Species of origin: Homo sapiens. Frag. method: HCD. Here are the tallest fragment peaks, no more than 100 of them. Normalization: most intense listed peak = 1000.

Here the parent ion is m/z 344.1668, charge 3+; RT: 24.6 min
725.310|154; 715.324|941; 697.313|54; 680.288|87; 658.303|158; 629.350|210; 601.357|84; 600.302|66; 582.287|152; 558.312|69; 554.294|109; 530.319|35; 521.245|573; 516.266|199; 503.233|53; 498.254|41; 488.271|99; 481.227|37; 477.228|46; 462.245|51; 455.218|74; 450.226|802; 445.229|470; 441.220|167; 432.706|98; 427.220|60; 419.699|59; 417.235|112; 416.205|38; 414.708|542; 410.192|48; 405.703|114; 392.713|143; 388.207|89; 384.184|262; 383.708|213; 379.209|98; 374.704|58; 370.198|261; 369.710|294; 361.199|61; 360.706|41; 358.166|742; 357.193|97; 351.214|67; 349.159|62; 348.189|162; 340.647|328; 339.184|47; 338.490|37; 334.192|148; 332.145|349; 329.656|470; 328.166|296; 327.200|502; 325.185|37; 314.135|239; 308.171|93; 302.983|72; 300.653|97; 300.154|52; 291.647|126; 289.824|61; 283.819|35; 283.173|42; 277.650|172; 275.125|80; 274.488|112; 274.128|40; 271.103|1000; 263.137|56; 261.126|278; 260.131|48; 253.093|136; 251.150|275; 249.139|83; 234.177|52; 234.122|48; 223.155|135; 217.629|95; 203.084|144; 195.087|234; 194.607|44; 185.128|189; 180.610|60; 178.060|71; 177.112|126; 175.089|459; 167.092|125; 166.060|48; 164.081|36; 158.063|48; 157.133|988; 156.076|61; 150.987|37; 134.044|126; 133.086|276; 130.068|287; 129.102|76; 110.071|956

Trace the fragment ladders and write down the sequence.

The neutral mass of the precursor (m/z 344.1668, 3+) is 1029.479 Da.

Beginning at water plus a proton (19.018), read the y ions from the C-terminus:
y1 134.044: +115.026 = D
y2 271.103: +137.059 = H
y3 384.184: +113.081 = L/I
y4 521.245: +137.061 = H
y5 658.303: +137.058 = H
y6 715.324: +57.021 = G
Subtract the last y ion from the whole peptide (MH+): 315.16 = unidentified residues

From these steps alone: {315.16}GHHLHD. Mass does not tell L from I, so L stands for either.

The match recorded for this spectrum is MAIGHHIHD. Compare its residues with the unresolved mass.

The gap of 315.16 is MAI, calculated 315.162.
Its calculated mass is 1029.481 Da, and the precursor gives 1029.479.

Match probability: 99%
Peak assignments: 134.044 is y1 +D, 271.103 is y2 +H, 384.184 is y3 +I, 521.245 is y4 +H, 261.126 is y4++, 658.303 is y5 +H, 329.656 is y5++, 715.324 is y6 +G, 358.166 is y6++, 414.708 is y7++ +I, 450.226 is y8++ +A, 203.084 is b2 +MA, 253.093 is y2-H2O, 503.233 is y4-H2O, 697.313 is y6-H2O, 349.159 is y6-H2O++, 405.703 is y7-H2O++, 441.220 is y8-H2O++, 175.089 is a2, 338.490 is prec-NH3+++, 157.133 is int. AI-CO, 167.092 is int. GH-CO, 185.128 is int. AI, 195.087 is int. GH, 223.155 is int. HI-CO, 251.150 is int. HI, 275.125 is int. HH, 308.171 is int. IGH, 332.145 is int. GHH, 379.209 is int. AIGH, 388.207 is int. HHI, 445.229 is int. IGHH, 110.071 is Imm-H